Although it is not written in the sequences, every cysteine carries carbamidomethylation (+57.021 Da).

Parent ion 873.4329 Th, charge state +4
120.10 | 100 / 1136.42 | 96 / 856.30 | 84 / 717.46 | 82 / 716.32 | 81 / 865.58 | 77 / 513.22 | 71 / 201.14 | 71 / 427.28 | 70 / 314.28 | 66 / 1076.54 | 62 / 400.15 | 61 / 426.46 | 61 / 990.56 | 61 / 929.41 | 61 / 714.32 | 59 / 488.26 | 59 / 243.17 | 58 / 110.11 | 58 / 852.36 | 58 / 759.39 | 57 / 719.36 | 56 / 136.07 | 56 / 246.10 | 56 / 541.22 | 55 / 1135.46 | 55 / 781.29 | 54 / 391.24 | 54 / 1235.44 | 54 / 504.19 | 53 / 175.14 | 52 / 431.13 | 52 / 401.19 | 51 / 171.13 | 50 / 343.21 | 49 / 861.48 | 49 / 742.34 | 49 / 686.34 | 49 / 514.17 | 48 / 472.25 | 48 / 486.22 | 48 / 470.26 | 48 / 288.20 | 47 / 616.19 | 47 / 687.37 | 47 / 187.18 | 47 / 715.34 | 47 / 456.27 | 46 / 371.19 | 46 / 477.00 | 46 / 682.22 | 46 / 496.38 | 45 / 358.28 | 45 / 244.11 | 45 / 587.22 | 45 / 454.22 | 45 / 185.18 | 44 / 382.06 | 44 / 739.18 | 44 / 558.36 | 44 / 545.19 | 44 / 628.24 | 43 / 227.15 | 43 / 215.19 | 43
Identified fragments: {"175.14": "y1 +R", "472.25": "y4 +VVV", "716.32": "y6 +PF", "929.41": "y8 +NV", "1076.54": "y9 +F", "682.22": "b6", "781.29": "b7 +V", "391.24": "b7^2", "852.36": "b8 +A", "454.22": "y4-18", "371.19": "a3", "110.11": "immonium H", "120.10": "immonium F"}
Candidate peptides:
* HNFPDAVAVEMEATAIAHVCHNFNVPFVVVR, good, 90%
Modifications: only the fixed ones
Formula: C157H236N44O43S2
Mass error: -1.4 ppm
Matched intensity: 22%
Residues whose order the peaks leave open: H1-A6, V9-N22, N24-V25, P26-F27

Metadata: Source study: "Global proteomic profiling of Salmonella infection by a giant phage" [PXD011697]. Species sampled: Salmonella phage SPN3US. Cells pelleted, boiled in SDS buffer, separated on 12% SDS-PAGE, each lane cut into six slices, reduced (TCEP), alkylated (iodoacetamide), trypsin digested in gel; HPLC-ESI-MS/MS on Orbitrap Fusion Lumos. Peptides were produced with trypsin as the protease. Measurements were performed with Orbitrap Fusion Lumos as the instrument. Low-resolution MS/MS; allow 0.5 m/z on fragment masses.